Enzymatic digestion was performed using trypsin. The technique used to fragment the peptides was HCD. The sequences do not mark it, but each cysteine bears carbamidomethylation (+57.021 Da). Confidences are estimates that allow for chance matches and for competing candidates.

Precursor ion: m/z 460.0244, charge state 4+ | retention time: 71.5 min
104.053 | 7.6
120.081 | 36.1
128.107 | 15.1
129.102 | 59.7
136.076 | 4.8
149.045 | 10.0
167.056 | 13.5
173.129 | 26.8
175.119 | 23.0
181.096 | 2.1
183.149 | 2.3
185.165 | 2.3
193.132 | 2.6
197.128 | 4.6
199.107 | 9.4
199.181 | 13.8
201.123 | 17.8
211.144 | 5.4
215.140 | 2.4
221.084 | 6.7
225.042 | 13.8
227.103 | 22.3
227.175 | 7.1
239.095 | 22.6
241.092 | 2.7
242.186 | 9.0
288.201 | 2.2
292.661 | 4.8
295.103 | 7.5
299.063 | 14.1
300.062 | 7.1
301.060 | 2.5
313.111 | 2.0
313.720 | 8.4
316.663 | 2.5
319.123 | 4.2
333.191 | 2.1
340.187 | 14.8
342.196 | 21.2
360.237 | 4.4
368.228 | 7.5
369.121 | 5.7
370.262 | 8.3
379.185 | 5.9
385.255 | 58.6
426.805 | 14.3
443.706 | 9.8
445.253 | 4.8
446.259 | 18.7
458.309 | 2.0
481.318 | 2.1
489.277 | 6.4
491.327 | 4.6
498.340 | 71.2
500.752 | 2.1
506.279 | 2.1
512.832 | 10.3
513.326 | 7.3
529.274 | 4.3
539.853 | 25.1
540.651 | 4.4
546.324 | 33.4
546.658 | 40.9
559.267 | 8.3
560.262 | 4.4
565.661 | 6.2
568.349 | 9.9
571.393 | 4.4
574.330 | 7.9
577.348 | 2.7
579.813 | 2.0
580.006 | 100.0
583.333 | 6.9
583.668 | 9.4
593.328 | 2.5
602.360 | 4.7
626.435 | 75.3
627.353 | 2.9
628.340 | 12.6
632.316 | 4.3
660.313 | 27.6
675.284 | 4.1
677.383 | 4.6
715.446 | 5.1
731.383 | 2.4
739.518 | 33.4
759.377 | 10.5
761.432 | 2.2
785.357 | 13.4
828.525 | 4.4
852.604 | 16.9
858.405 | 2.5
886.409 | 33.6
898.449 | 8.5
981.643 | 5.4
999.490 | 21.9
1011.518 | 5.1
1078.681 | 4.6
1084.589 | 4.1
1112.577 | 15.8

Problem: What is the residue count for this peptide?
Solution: 16 residues.

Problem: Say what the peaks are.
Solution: 104.053: M immonium, 173.129: a2, 175.119: y1, 183.149: internal-LP-CO, 193.132: y3(2+), 199.107: internal-PE-CO, 199.181: internal-LL-CO, 201.123: b2, 211.144: internal-LP, 227.103: internal-PE, 227.175: internal-LL, 242.186: internal-LK, 288.201: y2, 313.720: y5(2+), 340.187: internal-PEL, 360.237: y9(3+), 368.228: y3-NH3, 370.262: y6(2+), 385.255: y3, 426.805: y7(2+), 481.318: y4-NH3, 491.327: y8(2+), 498.340: y4, 539.853: y9(2+), 546.324: y14(3+), 546.658: y14(3+)+i, 580.006: y15(3+), 626.435: y5, 628.340: b6, 731.383: a7, 739.518: y6, 759.377: b7, 852.604: y7, 981.643: y8

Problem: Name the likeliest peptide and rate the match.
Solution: {"VTVRDGMPELLKLPLR": "secure"}

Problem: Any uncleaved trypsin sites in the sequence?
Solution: Missed cleavages: 2; C-terminal to R4 and K12.